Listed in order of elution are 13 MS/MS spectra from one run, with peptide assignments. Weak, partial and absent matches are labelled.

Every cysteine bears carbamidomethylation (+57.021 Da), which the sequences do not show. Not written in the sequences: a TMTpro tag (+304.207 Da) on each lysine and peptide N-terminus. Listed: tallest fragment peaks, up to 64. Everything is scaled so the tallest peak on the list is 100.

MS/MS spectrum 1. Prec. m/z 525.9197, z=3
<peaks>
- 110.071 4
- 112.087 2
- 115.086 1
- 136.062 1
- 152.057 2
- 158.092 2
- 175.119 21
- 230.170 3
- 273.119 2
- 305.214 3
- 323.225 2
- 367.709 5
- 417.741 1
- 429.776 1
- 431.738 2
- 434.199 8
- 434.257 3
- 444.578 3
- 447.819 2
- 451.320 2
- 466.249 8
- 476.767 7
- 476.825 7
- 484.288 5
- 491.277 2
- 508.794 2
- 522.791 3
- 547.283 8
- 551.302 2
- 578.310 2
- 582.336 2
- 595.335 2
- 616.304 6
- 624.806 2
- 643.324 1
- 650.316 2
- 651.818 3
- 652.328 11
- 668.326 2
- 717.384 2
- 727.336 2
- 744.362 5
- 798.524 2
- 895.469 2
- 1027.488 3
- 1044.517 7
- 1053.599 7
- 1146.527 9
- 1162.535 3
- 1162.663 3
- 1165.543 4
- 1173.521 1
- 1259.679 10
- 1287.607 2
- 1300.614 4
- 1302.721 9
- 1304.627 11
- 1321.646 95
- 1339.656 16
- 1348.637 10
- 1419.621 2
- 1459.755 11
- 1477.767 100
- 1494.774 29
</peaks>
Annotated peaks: R-17 immonium = 112.087; y1-17 = 158.092; y1 = 175.119; y2-17 = 273.119; intact tag = 305.214; b4(2+) = 367.709; b5(2+) = 431.738; y4 = 434.199; b1 = 434.257; b6-98(2+) = 466.249; b2 = 491.277; b7-98(2+) = 522.791; y5 = 547.283; b8-98(2+) = 551.302; b3 = 578.310; y6-98 = 616.304; b10-98(2+) = 652.328; b4-17 = 717.384; y7-98 = 744.362; y10-98 = 1044.517
Match: EGSRQS[Phospho]LGSDR (0.99)
Elemental formula: C53[13C]7H104N19[15N]2O26P
Organism: Mus musculus
Measured neutral mass: 1574.737 Da

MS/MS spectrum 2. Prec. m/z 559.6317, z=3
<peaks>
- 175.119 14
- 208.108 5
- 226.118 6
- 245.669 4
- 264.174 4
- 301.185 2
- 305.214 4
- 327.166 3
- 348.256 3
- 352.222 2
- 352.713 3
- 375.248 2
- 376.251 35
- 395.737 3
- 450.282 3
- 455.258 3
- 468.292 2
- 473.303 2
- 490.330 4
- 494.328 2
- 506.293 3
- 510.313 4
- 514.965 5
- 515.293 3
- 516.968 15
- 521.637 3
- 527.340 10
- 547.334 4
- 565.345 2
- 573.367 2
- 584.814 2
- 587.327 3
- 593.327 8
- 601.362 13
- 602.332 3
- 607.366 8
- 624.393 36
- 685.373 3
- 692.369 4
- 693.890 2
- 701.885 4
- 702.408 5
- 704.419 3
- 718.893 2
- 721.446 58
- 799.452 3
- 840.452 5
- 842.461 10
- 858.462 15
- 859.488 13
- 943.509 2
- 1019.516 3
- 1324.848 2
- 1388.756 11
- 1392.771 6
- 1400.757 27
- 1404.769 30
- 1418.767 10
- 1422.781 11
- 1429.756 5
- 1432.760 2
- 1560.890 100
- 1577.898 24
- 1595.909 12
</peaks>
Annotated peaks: y1 = 175.119; int PQ = 226.118; y4(2+) = 264.174; intact tag = 305.214; int PQT = 327.166; a1 = 348.256; y6-17(2+) = 352.713; b1 = 376.251; y7-98(2+) = 395.737; int PPVR = 450.282; b2 = 473.303; y4-17 = 510.313; y4 = 527.340; int PPPVR = 547.334; a3 = 573.367; b3 = 601.362; y11-98(2+) = 602.332; y5-17 = 607.366; y5 = 624.393; b4 = 702.408; y6-17 = 704.419; y6 = 721.446; b6-98 = 858.462
Match: APQTSS[Phospho]PPPVRR (0.98)
Elemental formula: C63[13C]7H119N20[15N]2O23P
Organism: Mus musculus
Measured neutral mass: 1675.873 Da

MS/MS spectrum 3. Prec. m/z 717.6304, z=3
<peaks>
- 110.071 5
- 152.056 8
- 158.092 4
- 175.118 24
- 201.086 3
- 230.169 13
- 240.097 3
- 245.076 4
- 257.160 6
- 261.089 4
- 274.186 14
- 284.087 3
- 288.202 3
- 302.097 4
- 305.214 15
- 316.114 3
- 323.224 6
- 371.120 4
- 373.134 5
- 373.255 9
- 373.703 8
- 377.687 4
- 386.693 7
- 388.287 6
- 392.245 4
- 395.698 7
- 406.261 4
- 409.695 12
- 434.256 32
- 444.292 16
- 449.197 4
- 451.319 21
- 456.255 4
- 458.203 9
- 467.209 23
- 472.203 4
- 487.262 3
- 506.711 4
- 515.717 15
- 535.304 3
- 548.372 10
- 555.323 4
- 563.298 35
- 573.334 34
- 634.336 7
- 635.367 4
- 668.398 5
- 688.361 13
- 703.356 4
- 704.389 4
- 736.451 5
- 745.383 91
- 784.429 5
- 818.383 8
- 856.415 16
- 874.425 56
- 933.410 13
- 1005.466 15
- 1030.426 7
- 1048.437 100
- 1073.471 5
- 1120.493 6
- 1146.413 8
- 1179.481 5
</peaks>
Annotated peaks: y1-17 = 158.092; y1 = 175.118; int EA = 201.086; int DE = 245.076; y2-17 = 257.160; int ME = 261.089; y2 = 274.186; int EGD-18 = 284.087; int EGD = 302.097; intact tag = 305.214; int DEA = 316.114; int GDEA = 373.134; y3 = 373.255; a1 = 406.261; b1 = 434.256; y4 = 444.292; a2 = 535.304; y5-18 = 555.323; b2 = 563.298; y5 = 573.334; b3 = 634.336; y6 = 688.361; b4-98 = 703.356; y7 = 745.383; b5-98 = 818.383; y8-18 = 856.415; y8 = 874.425; b6-98 = 933.410; y9 = 1005.466; b7-98 = 1048.437; y10 = 1120.493; b7 = 1146.413; b8-98 = 1179.481
Match: EEAS[Phospho]DDDMEGDEAVVR (0.99)
Elemental formula: C76[13C]7H133N20[15N]2O40PS
Organism: Mus musculus
Measured neutral mass: 2149.869 Da

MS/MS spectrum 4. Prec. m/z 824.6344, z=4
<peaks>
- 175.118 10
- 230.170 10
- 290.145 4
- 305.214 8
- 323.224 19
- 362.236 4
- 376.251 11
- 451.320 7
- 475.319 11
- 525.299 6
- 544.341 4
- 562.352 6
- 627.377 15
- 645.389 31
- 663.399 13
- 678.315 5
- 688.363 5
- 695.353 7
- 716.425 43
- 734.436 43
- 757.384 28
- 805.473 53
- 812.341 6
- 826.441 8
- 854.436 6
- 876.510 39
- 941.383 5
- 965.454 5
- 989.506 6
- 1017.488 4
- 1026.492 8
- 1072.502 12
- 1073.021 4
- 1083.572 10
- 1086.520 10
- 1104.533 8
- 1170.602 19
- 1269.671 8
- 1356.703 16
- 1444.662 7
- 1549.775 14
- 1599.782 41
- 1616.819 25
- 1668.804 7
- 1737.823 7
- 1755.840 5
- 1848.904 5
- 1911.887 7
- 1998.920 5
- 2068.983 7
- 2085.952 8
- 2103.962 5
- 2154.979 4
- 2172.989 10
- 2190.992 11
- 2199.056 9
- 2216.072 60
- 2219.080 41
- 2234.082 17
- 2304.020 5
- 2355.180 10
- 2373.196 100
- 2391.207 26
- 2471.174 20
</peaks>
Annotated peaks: y1 = 175.118; y2 = 290.145; intact tag = 305.214; b1 = 376.251; b2 = 475.319; b3-18 = 544.341; b3 = 562.352; b4-18 = 645.389; b4 = 663.399; b5-18 = 716.425; b5 = 734.436; b6 = 805.473; y6 = 812.341; b7 = 876.510; y7 = 941.383; y14-98(2+) = 965.454; y10 = 1599.782; y11-98 = 1668.804; y12-98 = 1755.840; y16-98 = 2103.962; y17-98 = 2190.992
Match: AVSTAAAMSSSSSSS[Phospho]PKEETYEEDR (0.85); AVSTAAAMSSSSSS[Phospho]SPKEETYEEDR (0.05)
Elemental formula: C120[13C]14H218N31[15N]4O56PS
Organism: Mus musculus
Measured neutral mass: 3294.508 Da

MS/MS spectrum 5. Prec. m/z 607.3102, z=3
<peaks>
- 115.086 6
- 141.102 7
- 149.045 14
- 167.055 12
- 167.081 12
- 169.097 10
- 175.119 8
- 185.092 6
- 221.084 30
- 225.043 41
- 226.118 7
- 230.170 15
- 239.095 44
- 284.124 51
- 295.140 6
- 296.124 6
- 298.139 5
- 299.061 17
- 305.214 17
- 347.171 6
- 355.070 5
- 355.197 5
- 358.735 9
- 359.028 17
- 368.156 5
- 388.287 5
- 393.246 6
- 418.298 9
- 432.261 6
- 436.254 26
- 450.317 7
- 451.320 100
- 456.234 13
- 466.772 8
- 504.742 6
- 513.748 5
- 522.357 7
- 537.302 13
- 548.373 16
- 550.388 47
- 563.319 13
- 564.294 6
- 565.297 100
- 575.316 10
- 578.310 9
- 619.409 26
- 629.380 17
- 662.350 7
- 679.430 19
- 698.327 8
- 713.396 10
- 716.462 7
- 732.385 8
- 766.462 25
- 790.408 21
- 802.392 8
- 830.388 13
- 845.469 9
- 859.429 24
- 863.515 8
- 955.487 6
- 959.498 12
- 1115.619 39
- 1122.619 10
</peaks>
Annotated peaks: intact tag = 305.214; y5(2+) = 432.261; b1 = 436.254; y1 = 451.320; y6-98(2+) = 466.772; a2 = 537.302; y2 = 550.388; b2 = 565.297; b3 = 662.350; y3 = 679.430; y4 = 766.462; b4 = 790.408; b5-98 = 859.429; y5 = 863.515
Match: MEPQS[Phospho]PSEVK (0.99)
Elemental formula: C63[13C]14H129N14[15N]4O27PS
Organism: Mus musculus
Measured neutral mass: 1818.909 Da

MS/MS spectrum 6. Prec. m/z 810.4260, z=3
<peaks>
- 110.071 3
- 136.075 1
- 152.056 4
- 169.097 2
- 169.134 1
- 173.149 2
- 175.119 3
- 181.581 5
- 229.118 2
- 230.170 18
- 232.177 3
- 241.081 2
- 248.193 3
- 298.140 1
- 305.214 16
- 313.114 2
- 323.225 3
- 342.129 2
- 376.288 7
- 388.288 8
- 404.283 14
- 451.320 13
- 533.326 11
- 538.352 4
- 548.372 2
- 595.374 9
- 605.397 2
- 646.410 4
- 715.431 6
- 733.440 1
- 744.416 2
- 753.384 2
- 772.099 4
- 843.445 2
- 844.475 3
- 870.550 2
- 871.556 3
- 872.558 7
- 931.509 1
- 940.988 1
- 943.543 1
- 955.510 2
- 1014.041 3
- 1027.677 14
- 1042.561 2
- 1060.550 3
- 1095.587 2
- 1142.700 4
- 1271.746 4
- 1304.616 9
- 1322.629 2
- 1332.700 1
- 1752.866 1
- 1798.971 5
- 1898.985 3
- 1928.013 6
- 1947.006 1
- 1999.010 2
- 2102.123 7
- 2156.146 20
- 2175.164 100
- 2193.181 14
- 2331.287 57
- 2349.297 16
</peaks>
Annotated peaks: intact tag = 305.214; a1 = 376.288; b1 = 404.283; y1 = 451.320; b2 = 533.326; y2 = 538.352; y3 = 595.374; b3 = 646.410; b4-98 = 715.431; y8(2+) = 744.416; y10-98(2+) = 843.445; b5-98 = 844.475; b6-98 = 931.509; b12-98(2+) = 940.988; y4 = 1027.677; b7-98 = 1060.550; y5 = 1142.700; y6 = 1271.746; b9-98 = 1304.616; y11-98 = 1798.971; y12-98 = 1928.013
Match: VELS[Phospho]ESEEDKGSK (0.65); VELSES[Phospho]EEDKGSK (0.30)
Organism: Mus musculus
Measured neutral mass: 2428.256 Da

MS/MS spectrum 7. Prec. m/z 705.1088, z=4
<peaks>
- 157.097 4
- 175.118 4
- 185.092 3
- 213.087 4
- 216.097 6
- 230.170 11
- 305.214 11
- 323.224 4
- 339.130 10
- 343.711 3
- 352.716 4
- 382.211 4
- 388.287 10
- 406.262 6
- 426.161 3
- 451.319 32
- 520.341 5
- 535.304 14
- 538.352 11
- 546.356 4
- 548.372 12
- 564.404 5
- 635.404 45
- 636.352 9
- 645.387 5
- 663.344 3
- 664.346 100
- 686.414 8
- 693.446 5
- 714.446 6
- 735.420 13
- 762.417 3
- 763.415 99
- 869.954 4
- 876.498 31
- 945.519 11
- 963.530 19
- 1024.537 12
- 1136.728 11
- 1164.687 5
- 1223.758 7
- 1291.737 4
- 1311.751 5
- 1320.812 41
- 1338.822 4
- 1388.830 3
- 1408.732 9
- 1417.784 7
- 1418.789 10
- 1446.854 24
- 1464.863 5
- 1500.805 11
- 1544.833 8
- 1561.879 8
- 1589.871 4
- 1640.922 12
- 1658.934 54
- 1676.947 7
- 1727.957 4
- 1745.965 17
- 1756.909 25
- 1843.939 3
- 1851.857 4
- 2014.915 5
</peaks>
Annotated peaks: int SP-28 = 157.097; int SP = 185.092; int PD = 213.087; intact tag = 305.214; y4-98(2+) = 352.716; b1 = 406.262; y1 = 451.319; y2-18 = 520.341; b2 = 535.304; y2 = 538.352; y3 = 635.404; a3 = 636.352; b3 = 664.346; a4 = 735.420; b4 = 763.415; b5 = 876.498; b6-18 = 945.519; b6 = 963.530; y5-98 = 1136.728; y6-98 = 1223.758; y7-98 = 1320.812; y7 = 1418.789; y9-98 = 1544.833; y11-98 = 1756.909; y12-98 = 1843.939
Match: TEEVLSPDGS[Phospho]PSKS[Phospho]PSK (0.95); TEEVLS[Phospho]PDGSPSKS[Phospho]PSK (0.05)
Elemental formula: C97[13C]21H198N22[15N]6O45P2
Organism: Mus musculus
Measured neutral mass: 2816.406 Da

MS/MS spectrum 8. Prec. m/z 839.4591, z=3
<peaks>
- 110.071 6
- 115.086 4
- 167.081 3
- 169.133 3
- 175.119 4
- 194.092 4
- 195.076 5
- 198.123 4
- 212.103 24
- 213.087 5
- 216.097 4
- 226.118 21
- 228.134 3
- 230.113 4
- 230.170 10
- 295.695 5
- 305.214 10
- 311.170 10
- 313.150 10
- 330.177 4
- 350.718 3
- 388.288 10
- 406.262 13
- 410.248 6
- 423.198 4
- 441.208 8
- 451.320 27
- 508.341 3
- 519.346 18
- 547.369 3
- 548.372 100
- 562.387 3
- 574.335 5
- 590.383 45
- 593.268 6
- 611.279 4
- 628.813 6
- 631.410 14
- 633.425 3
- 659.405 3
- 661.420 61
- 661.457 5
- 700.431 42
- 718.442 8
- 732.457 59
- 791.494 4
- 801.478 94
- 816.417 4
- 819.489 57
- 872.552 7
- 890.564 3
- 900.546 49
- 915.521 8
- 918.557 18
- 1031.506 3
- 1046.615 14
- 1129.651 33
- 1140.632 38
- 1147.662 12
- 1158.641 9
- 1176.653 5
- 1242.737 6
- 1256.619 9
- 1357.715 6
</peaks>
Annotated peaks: int PQ-28 = 198.123; int QT-18 = 212.103; int QS = 216.097; int PQ = 226.118; int VQ = 228.134; int QT = 230.113; intact tag = 305.214; int PQS = 313.150; b1 = 406.262; int PQSQ = 441.208; y1 = 451.320; b2 = 519.346; y2 = 548.372; a3 = 562.387; b3 = 590.383; y8(2+) = 628.813; y3-98 = 631.410; a4 = 633.425; b4 = 661.420; y4-98 = 718.442; b5 = 732.457; a6 = 791.494; b6-18 = 801.478; y4 = 816.417; b6 = 819.489; a7 = 890.564; b7-18 = 900.546; b7 = 918.557; y6 = 1031.506; b8 = 1046.615; b9-18 = 1129.651; b9 = 1147.662; y8-98 = 1158.641; b10-18 = 1242.737; y8 = 1256.619
Match: TIAAASVQTLPQSQST[Phospho]PK (0.95)
Elemental formula: C94[13C]14H185N24[15N]4O37P
Organism: Mus musculus
Measured neutral mass: 2515.355 Da

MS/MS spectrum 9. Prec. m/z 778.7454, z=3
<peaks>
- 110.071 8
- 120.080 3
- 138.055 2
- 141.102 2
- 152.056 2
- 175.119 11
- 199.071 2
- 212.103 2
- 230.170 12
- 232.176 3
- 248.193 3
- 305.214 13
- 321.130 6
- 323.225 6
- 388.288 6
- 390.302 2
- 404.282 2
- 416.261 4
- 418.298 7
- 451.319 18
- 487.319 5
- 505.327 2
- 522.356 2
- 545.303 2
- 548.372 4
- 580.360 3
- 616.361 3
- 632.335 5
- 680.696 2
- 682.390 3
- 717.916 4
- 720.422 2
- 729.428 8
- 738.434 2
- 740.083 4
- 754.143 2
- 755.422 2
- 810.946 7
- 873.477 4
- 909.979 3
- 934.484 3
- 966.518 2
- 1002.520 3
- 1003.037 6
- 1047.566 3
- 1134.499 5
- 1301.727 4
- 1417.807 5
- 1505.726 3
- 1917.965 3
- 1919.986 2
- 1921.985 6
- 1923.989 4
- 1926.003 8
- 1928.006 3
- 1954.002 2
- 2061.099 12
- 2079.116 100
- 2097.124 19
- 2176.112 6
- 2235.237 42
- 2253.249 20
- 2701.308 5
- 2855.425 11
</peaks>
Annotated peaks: y1 = 175.119; intact tag = 305.214; a1 = 390.302; y3 = 416.261; b1 = 418.298; b2-98 = 487.319; y4 = 545.303; b3-98 = 616.361; y5 = 632.335; b7-98(2+) = 682.390; y9(2+) = 717.916; y11(2+) = 810.946; y7 = 873.477; y13-98(2+) = 909.979; y8 = 1002.520; y9-17 = 1417.807
Match: LS[Phospho]EGEKEQISEQLR (0.90)
Elemental formula: C84[13C]14H167N22[15N]4O36P
Organism: Mus musculus
Measured neutral mass: 2333.214 Da

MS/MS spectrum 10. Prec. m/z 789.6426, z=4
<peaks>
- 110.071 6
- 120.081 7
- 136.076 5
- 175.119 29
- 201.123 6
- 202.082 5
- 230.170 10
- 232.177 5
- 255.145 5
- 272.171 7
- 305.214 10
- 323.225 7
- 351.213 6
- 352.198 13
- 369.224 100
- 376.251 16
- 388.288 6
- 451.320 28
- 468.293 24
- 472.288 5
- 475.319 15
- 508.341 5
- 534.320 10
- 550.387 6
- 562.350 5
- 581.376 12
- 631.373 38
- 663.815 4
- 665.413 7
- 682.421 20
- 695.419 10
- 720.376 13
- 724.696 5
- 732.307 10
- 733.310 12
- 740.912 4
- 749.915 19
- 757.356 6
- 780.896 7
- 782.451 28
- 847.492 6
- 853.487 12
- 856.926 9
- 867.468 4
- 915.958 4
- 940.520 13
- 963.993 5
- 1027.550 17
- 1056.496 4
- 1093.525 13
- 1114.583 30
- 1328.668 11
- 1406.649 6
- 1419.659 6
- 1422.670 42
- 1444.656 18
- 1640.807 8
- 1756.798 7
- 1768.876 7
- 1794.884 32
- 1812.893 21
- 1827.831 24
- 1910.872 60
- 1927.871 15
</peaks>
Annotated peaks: y1 = 175.119; int IS = 201.123; int SN = 202.082; y2-17 = 255.145; y2 = 272.171; intact tag = 305.214; y3-18 = 351.213; y3-17 = 352.198; y3 = 369.224; b1 = 376.251; y4 = 468.293; b2 = 475.319; b3 = 562.350; y5 = 581.376; b4-98 = 631.373; y6 = 695.419; y7 = 782.451; y8 = 853.487; b16-98(2+) = 915.958; y9 = 940.520; y10 = 1027.550; b18-17(2+) = 1056.496; b8-98 = 1093.525; y11 = 1114.583; b10 = 1444.656; b14 = 1756.798; b15 = 1827.831; b16-18 = 1910.872
Match: AVSS[Phospho]PPTS[Phospho]PRPGSAATISSSASNIVPPR (0.85); AVSS[Phospho]PPT[Phospho]SPRPGSAATISSSASNIVPPR (0.10)
Elemental formula: C122[13C]7H218N36[15N]2O49P2
Organism: Mus musculus
Measured neutral mass: 3154.541 Da

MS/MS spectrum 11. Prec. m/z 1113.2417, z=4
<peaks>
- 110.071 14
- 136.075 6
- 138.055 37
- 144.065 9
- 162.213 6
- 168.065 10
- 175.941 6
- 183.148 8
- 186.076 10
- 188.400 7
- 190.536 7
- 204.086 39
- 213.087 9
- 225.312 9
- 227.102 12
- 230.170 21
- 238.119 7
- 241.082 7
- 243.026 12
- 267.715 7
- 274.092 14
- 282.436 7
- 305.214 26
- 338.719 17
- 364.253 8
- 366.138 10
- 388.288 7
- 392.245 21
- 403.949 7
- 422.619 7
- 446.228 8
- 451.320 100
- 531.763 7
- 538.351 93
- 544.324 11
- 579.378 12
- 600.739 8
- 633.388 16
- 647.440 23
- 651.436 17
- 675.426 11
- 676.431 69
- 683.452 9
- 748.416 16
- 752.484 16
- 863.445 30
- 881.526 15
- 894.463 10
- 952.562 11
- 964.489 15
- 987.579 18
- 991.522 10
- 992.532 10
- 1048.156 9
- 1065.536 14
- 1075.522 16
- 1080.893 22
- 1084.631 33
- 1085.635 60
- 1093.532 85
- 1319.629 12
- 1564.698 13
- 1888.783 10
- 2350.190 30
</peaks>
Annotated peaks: intact tag = 305.214; a1 = 364.253; b1 = 392.245; y1 = 451.320; y2 = 538.351; b3 = 633.388; y3 = 651.436; b4 = 748.416; y4 = 752.484; b5 = 863.445; y5 = 881.526; y6 = 952.562; b6 = 964.489; a7 = 1065.536; b7-18 = 1075.522; b7 = 1093.532; b9 = 1319.629
Match: SLQDDTEPENGS[Phospho]DIS[Phospho]SAENEQTEADQATAAETLSK (0.15); SLQDDTEPENGS[Phospho]DISS[Phospho]AENEQTEADQATAAETLSK (0.15); SLQDDTEPENGSDIS[Phospho]S[Phospho]AENEQTEADQATAAETLSK (0.10); SLQDDTEPENGS[Phospho]DISSAENEQTEADQAT[Phospho]AAETLSK (0.10)
Measured neutral mass: 4448.938 Da

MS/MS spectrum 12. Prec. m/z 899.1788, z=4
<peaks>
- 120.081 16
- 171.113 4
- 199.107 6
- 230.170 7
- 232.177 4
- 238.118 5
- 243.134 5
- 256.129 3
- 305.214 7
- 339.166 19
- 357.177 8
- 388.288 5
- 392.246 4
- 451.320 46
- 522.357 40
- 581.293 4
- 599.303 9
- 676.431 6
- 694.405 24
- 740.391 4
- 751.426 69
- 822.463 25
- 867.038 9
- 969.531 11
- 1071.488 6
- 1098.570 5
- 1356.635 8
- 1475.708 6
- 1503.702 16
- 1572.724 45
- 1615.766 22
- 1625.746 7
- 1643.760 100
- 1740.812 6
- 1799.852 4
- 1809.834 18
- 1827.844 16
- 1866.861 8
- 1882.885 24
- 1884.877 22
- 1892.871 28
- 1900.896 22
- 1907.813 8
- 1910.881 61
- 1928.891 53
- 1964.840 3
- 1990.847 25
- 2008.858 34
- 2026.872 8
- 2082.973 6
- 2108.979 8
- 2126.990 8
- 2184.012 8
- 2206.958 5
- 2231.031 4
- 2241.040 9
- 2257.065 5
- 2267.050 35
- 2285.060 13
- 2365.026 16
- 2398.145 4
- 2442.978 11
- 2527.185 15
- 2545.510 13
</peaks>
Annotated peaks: F immonium = 120.081; int TP-28 = 171.113; int TP = 199.107; int APS-18 = 238.118; int LE = 243.134; int APS = 256.129; intact tag = 305.214; int APST = 357.177; b1 = 392.246; y1 = 451.320; y2 = 522.357; int PTGTLE = 599.303; y4 = 694.405; b4 = 740.391; y5 = 751.426; y6 = 822.463; y7 = 969.531; b7 = 1071.488; y8 = 1098.570; b9 = 1356.635; a10 = 1475.708; b10 = 1503.702; b11-98 = 1572.724; b12-98 = 1643.760; b13-98 = 1740.812; b14-98 = 1827.844; b14-18 = 1907.813; b15-98 = 1928.891; b15-18 = 2008.858; b15 = 2026.872; b17-98 = 2126.990; b18-98 = 2184.012; b17-18 = 2206.958; b19-98 = 2285.060; b19-18 = 2365.026; b20-98 = 2398.145; b21-98 = 2527.185
Match: SNSFSDEREFS[Phospho]APSTPTGTLEFAGGDAK (0.90); SNSFSDEREFSAPS[Phospho]TPTGTLEFAGGDAK (0.05)
Elemental formula: C140[13C]14H236N35[15N]4O57P
Organism: Mus musculus
Measured neutral mass: 3592.686 Da

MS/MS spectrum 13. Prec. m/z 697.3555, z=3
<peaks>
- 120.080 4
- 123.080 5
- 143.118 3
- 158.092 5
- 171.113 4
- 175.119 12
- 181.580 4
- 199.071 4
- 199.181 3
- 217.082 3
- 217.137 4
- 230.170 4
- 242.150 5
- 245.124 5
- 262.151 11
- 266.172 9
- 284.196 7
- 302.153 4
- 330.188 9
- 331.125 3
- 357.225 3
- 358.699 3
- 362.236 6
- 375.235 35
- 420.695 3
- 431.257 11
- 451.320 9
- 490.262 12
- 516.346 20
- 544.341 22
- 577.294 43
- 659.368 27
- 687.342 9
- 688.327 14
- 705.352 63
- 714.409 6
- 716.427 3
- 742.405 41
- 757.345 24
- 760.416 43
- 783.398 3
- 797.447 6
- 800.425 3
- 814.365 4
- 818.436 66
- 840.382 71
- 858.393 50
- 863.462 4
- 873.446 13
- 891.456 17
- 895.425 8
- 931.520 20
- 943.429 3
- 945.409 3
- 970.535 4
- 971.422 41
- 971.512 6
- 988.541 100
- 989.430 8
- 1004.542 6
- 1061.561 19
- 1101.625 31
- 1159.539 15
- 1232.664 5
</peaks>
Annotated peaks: int LG-28 = 143.118; y1-17 = 158.092; int LG = 171.113; y1 = 175.119; int DT-18 = 199.071; int DT = 217.082; int LQ = 242.150; y2-17 = 245.124; y2 = 262.151; int LGL = 284.196; int MLG = 302.153; int QSD = 331.125; y3-18 = 357.225; b1 = 362.236; y3 = 375.235; b2-98 = 431.257; y4 = 490.262; b3-98 = 544.341; y5 = 577.294; b4-98 = 659.368; y6-18 = 687.342; y6-17 = 688.327; y6 = 705.352; b4 = 757.345; b5-98 = 760.416; y7-18 = 800.425; y7 = 818.436; b5-18 = 840.382; b5 = 858.393; b6-98 = 891.456; y8 = 931.520; y9-18 = 970.535; b6-18 = 971.422; y9-17 = 971.512; y9 = 988.541; b6 = 989.430; b7-98 = 1004.542; b8-98 = 1061.561; y10 = 1101.625; b8 = 1159.539; y11 = 1232.664
Match: GS[Phospho]LDTMLGLLQSDLSR (0.99)
Elemental formula: C79[13C]7H150N21[15N]2O32PS
Organism: Mus musculus
Measured neutral mass: 2089.045 Da

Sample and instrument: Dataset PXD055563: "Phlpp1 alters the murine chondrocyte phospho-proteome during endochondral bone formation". Material from Mus musculus was analysed. The study asks whether the phosphatases Phlpp1 and Phlpp2 regulate endochondral ossification and how their loss changes chondrocyte signaling. Chondrocytes from wild type, Phlpp1-/-, Phlpp2-/- and Phlpp1/2 double knockout mice were profiled by TMTpro-multiplexed total and phospho-proteomics, alongside transcriptomics. Conditions of this sample: material: chondrocytes; extract: phosphopeptide enriched (Fe-NTA); fraction: 04. The sample was digested using trypsin. What were the spectra measured on? Orbitrap Fusion Lumos.